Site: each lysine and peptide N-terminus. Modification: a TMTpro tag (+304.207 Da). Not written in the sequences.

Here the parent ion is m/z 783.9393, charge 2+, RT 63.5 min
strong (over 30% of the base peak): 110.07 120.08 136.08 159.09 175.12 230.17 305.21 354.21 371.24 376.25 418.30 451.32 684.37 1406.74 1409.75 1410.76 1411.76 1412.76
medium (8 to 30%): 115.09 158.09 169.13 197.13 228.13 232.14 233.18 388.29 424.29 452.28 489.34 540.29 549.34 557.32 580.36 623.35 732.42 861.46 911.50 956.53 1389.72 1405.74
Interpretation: FTMVQVWPVR - firm, 99%
Modified residues: only the fixed ones
Precursor error: -4.6 ppm
Share of listed intensity explained: 38%
Cleavages seen: 6 of 9
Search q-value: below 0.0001
Protein match: V-type proton ATPase catalytic subunit A (ATP6V1A, P38606)
Protein positions: 203-212
Taxon: Homo sapiens
Labelled peaks:
- 120.08: imm. F
- 158.09: y1-NH3
- 159.09: imm. W
- 175.12: y1
- 305.21: whole tag
- 354.21: y3-NH3
- 371.24: y3
- 424.29: a1
- 452.28: b1
- 540.29: y4-NH3
- 557.32: y4
- 684.37: b3
- 911.50: b5

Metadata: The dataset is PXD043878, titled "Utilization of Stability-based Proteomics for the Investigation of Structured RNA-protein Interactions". Species of origin: Homo sapiens. The sample: strain: LNCaP; material: nuclear lysate. The peptides result from digestion with trypsin. Fragmentation by HCD; spectra measured on Orbitrap Exploris 480.